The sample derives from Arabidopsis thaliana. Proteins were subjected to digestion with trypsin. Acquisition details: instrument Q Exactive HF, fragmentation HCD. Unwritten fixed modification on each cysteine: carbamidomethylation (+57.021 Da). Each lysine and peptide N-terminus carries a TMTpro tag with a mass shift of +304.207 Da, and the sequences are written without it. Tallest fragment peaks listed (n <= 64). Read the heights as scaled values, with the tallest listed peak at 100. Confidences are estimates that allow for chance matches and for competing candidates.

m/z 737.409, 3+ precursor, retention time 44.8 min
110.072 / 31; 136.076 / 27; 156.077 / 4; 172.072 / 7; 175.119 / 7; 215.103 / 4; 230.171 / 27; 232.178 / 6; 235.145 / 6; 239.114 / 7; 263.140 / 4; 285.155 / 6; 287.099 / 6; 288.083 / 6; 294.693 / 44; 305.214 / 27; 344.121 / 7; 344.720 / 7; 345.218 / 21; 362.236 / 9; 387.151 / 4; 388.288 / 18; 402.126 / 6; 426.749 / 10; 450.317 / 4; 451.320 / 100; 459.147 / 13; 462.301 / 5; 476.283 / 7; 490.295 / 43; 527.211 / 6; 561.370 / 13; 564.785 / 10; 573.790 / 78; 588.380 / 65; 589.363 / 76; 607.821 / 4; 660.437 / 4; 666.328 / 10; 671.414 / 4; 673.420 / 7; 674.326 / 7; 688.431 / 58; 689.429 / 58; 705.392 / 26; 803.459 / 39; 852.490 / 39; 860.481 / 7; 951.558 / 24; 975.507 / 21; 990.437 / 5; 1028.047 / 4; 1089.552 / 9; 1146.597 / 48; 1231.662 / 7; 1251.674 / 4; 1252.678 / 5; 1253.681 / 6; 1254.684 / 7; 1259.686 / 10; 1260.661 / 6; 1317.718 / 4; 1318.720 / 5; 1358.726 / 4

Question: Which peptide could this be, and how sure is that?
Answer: GQVVDGDNGIVYTHK
Estimated probability: 0.99

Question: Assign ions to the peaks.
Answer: immonium H 110.072, immonium Y 136.076, internal NG 172.072, internal VD 215.103, internal VY-CO 235.145, internal TH 239.114, internal VY 263.140, internal NGI 285.155, internal GDN 287.099, internal DGD 288.083, y2^2 294.693, cleaved tag 305.214, internal GDNG 344.121, y3^2 345.218, b1 362.236, internal VDGD 387.151, internal DGDN 402.126, y4^2 426.749, y1 451.320, a2 462.301, y5^2 476.283, b2 490.295, a3 561.370, y2 588.380, b3 589.363, a4 660.437, y3-H2O 671.414, b4 688.431, y3 689.429, b5 803.459, y4 852.490, b6 860.481, y5 951.558, b7 975.507, b8 1089.552, b11 1358.726

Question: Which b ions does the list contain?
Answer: b1, b2, b3, b4, b5, b6, b7, b8 and b11.

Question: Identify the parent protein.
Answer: Delta-1-pyrroline-5-carboxylate synthase B (P5CSB, P54888), residues 697 to 711; number of other genes with the same peptide: 2.